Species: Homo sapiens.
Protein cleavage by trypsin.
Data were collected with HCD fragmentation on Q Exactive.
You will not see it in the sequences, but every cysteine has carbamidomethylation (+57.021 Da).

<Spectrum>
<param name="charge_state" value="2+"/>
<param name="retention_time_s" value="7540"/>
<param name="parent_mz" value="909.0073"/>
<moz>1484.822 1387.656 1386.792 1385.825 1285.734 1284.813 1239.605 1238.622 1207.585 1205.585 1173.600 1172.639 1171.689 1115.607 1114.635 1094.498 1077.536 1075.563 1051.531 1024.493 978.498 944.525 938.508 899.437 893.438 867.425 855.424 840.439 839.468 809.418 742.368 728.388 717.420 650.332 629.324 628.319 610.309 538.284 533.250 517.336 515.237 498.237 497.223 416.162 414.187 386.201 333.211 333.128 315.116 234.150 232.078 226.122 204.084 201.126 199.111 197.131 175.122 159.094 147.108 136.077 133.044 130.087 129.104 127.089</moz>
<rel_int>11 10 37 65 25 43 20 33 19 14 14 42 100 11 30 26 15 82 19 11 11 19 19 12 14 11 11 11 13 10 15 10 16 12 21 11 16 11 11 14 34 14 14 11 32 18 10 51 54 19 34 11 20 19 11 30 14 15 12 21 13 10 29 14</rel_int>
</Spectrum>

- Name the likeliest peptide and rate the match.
    CATVTIGGINIAEALVSK 99%

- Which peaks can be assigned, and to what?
  234.150 is y2 | 333.211 is y3 | 517.336 is y5 | 717.420 is y7 | 944.525 is y9 | 1114.635 is y11 | 1171.689 is y12 | 1385.825 is y14 | 232.078 is b2 | 333.128 is b3 | 533.250 is b5 | 129.104 is y1-18 | 130.087 is y1-17 | 315.116 is b3-18 | 414.187 is b4-18 | 515.237 is b5-18 | 628.319 is b6-18 | 742.368 is b8-18 | 855.424 is b9-18 | 133.044 is a1 | 204.084 is a2

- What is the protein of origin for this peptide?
  Staphylococcal nuclease domain-containing protein 1 (SND1, Q7KZF4), residues 440 to 457.

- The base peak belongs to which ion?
  It is y12 at m/z 1171.689: the last 12 residues (GGINIAEALVSK), charge 1+.

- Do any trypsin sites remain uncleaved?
  None were missed.